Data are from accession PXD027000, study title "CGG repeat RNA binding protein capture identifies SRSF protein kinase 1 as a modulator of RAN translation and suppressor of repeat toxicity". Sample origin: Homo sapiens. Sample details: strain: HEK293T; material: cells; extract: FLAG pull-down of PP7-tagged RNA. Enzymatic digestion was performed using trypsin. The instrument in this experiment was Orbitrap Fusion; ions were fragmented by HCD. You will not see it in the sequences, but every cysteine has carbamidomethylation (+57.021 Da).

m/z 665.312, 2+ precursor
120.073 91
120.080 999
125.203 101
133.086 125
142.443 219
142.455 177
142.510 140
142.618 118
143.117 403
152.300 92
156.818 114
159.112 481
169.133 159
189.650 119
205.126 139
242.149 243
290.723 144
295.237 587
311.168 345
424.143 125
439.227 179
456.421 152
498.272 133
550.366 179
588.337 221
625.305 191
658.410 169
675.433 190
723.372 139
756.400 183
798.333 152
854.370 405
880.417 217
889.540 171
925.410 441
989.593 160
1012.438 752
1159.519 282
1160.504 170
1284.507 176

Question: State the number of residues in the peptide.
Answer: 11 residues in total.

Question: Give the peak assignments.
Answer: y2 (311.168) | y3 (439.227) | y4 (625.305) | y6 (854.370) | y7 (925.410) | y8 (1012.438) | y9 (1159.519) | a2 (143.117) | imm. F (120.080)

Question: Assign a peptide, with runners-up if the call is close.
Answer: GLFSANDWQCK[Label:2H(4)] 99%

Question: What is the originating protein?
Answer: Zinc finger Ran-binding domain-containing protein 2 (ZRANB2, O95218), residues 62 to 72.